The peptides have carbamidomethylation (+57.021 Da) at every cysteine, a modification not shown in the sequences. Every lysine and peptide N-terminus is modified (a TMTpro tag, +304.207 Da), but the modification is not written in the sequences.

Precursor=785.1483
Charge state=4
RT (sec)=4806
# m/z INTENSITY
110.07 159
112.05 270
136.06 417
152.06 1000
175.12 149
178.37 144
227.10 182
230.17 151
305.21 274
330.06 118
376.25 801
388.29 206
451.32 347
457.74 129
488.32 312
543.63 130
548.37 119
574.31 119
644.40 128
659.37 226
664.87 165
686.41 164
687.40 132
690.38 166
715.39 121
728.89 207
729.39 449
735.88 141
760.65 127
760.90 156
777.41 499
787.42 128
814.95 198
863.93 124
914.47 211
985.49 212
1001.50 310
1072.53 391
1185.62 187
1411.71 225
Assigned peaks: 175.12 [y1], 488.32 [y4], 690.38 [y6], 777.41 [y7], 914.47 [y8], 457.74 [y8^2], 1001.50 [y9], 1072.53 [y10], 1185.62 [y11], 1411.71 [y13], 376.25 [b1], 659.37 [b4], 787.42 [b5], 863.93 [b10^2], 985.49 [b7-98], 814.95 [b10-98^2], 760.65 [precursor-98^4], 227.10 [internal PE], 644.40 [internal PKN], 110.07 [imm. H], 305.21 [whole tag], 760.90 [precursor-98^4 13C]
Rank 1: APGEQES[Phospho]PKNPEIASHSSDSLLR
Conf.: confident
Modified residues: phosphorylation on S7
Calculated mass: 3136.5687 Da
Error: -1.5 ppm
Bond coverage: 12 of 22
Measured neutral mass: 3136.564 Da
Residues the ladder does not order: P2-E4, E6-N10, P11-E12, S18-D19, S20-L22

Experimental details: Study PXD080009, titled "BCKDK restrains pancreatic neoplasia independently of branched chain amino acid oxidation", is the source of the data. Derived from Mus musculus. Sample details: material: pancreas tissue; extract: phosphopeptide enrichment (Fe-NTA). Proteins were subjected to digestion with trypsin. The peptide ions were fragmented by HCD; the mass spectrometer was Orbitrap Fusion Lumos.